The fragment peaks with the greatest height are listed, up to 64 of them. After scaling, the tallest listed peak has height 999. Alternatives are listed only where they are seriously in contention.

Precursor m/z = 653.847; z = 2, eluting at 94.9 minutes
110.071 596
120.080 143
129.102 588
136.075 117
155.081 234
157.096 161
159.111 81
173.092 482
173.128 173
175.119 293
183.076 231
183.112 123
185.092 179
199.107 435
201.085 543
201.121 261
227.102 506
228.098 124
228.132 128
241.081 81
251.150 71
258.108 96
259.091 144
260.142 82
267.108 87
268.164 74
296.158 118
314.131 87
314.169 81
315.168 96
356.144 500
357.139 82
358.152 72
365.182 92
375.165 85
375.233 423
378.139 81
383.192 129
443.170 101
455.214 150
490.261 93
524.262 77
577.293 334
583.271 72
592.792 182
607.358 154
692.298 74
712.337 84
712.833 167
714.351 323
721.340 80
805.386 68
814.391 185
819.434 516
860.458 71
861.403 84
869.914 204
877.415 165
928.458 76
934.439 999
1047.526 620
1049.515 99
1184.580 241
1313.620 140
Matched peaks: y7 = 819.434; y1 = 175.119; y5 = 607.358; imm(F) = 120.080; b2 = 260.142
Shortlist:
* MKIDPDAFITR (prob. 90%)
Share of listed intensity explained: 9%
Bond coverage: 4 of 10
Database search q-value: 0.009
From protein: Stalled ribosome sensor GCN1 (Gcn1, E9PVA8)
Taxon: Mus musculus
Measured neutral mass: 1305.679 Da
Order not shown by the fragments: M1-K2, I3-D4, P5-D6, A7-T10
Probable co-eluting peptide: EALSPEEVQSVQEHLGYHSDSLR/4 at m/z 653.31, with b2 = 201.085; b3 = 314.169; y3 = 375.233; y4 = 490.261; y5 = 577.293; y6 = 714.351; y7 = 877.415; y8 = 934.439; y9 = 1047.526; y10 = 1184.580; y11 = 1313.620

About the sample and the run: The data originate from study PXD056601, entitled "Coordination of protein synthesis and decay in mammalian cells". The sample analysed here came from Mus musculus. Protein digestion was performed with trypsin. Precursors were fragmented using HCD; instrument: Orbitrap Exploris 480.